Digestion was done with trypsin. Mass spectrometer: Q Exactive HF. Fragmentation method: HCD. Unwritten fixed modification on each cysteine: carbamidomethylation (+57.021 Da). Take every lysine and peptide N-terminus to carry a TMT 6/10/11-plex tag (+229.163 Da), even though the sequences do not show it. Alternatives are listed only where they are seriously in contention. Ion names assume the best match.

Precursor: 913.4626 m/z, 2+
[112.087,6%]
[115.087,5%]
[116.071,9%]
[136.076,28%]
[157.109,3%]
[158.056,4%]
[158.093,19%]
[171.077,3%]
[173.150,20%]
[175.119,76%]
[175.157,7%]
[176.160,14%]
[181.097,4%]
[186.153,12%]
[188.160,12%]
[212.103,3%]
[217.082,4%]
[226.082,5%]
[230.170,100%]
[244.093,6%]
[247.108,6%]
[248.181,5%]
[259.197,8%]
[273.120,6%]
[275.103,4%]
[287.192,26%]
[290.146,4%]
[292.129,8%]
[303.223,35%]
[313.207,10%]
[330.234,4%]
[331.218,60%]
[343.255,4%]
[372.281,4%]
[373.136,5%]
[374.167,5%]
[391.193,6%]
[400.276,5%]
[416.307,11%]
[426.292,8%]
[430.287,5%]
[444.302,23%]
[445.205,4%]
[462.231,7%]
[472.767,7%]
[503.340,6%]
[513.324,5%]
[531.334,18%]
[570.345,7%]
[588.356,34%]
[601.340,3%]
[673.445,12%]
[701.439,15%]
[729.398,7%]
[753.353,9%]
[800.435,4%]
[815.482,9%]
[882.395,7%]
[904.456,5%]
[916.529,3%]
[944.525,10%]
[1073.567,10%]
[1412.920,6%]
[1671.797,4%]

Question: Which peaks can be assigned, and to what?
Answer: y1 +R (175.12), y2 +D (290.15), y3 +T (391.19), y4 +A (462.23), y6 +YQ (753.35), y7 +E (882.40), b1 +T (331.22), b2 +L (444.30), b3 +S (531.33), b4 +G (588.36), b5 +I (701.44), b6 +N (815.48), b7 +E (944.53), b8 +E (1073.57), y1-H2O (157.11), y1-NH3 (158.09), y2-NH3 (273.12), y3-NH3 (374.17), y4-NH3 (445.21), b2-H2O (426.29), b3-H2O (513.32), b4-H2O (570.35), a1 (303.22), a2 (416.31), a3 (503.34), a5 (673.45), a7 (916.53), precursor-H2O²⁺ (904.46), internal TD (217.08), internal NE-H2O (226.08), internal NE (244.09), internal YQ (292.13), internal NEE (373.14), R-NH3 immonium (112.09), Y immonium (136.08), whole tag (230.17)

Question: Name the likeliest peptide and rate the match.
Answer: TLSGINEEYQATDR (confidence 0.99)

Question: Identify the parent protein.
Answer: Actin depolymerizing factor ADF/cofilin (ADF, R1D9G4), residues 110 to 123.

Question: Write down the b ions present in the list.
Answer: b1, b2, b3, b4, b5, b6, b7 and b8.

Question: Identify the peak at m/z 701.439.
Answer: m/z 701.439 = b5; the first 5 residues (TLSGI), charge 1+.